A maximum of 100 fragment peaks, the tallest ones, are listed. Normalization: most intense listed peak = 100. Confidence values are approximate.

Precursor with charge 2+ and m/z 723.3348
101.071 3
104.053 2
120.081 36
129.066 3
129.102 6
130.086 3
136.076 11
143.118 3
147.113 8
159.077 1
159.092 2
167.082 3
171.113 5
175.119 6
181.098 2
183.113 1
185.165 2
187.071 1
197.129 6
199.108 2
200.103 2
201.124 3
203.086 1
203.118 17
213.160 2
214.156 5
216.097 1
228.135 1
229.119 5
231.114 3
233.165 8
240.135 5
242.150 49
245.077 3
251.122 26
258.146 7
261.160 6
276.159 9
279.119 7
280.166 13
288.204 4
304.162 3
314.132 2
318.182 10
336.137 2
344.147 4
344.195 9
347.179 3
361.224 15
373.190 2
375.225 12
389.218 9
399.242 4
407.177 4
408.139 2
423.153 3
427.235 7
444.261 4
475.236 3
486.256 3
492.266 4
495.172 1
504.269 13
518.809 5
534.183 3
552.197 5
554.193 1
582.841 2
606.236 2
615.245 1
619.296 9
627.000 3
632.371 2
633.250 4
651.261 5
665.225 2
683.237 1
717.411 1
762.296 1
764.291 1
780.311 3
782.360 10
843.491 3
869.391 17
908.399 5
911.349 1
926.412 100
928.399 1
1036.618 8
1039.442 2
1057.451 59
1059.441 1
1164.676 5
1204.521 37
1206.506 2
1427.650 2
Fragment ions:
147.113,y1 +K
276.159,y2 +E
375.225,y3 +V
504.269,y4 +E
619.296,y5 +D
782.360,y6 +Y
869.391,y7 +S
926.412,y8 +G
1057.451,y9 +M
1204.521,y10 +F
129.066,b2 +AG
242.150,b3 +I
389.218,b4 +F
129.102,y1-H2O
130.086,y1-NH3
258.146,y2-H2O
486.256,y4-H2O
908.399,y8-H2O
1039.442,y9-H2O
101.071,a2
214.156,a3
361.224,a4
143.118,internal-GI-CO
171.113,internal-GI
201.124,internal-EV-CO
229.119,internal-EV
233.165,internal-IF-CO
245.077,internal-DE
251.122,internal-FM-CO
261.160,internal-IF
279.119,internal-FM
318.182,internal-GIF
336.137,internal-FMG
344.147,internal-DEV
408.139,internal-YDE
423.153,internal-GSYD
495.172,internal-SYDE
104.053,Imm-M
120.081,Imm-F
136.076,Imm-Y
Peptide candidates: {"AGIFMGSYDEVEK": "99%"}
Mods: none
Precursor mass error: +0.4 ppm
Share of listed intensity explained: 74%
Species: Sordaria macrospora
Neutral mass: 1444.655 Da

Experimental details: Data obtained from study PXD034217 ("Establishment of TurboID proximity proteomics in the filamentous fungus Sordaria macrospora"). Sample origin: Sordaria macrospora. Enzymatic digestion was performed using trypsin. Measured on Q Exactive HF. Fragment peaks have been charge-reduced to 1+ wherever their charge could be determined.